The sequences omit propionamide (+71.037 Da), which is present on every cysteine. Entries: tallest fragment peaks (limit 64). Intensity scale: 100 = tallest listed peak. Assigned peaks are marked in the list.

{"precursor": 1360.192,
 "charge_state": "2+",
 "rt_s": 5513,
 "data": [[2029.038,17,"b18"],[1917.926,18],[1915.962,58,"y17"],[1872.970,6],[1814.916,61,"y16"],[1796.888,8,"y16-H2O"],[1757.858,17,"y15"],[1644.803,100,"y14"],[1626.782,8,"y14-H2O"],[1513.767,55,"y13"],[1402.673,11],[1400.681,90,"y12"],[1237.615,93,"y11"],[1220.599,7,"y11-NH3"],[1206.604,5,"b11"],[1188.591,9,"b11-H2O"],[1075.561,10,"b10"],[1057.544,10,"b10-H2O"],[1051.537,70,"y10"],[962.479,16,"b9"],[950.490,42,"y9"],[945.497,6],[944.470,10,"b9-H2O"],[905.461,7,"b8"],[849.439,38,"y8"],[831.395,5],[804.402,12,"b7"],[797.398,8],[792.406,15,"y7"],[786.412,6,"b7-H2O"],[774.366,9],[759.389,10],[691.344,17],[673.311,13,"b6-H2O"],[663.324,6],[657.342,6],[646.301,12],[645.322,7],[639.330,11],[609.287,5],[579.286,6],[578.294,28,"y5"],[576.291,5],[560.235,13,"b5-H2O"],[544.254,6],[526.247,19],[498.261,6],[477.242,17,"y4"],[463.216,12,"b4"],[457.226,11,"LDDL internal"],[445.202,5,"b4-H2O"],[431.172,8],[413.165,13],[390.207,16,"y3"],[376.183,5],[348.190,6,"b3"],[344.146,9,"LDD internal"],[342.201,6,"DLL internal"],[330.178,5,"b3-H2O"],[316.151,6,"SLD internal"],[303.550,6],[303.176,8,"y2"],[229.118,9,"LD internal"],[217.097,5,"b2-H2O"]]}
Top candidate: FSLDDLLTGIMLYWTTGTITSSQR (high, 99%)
Matched intensity: 82%; Cleavages seen: 18 of 23; From protein: Epoxide hydrolase 1 (EPHX1, A0A3Q1M9R4); Protein positions: 407-430; Organism: Bos taurus; Observed mass: 2718.369 Da

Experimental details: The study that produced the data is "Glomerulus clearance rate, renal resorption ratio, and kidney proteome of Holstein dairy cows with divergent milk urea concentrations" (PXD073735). Organism(s): Bos taurus. Protein cleavage by trypsin. Acquisition was done on Q Exactive HF.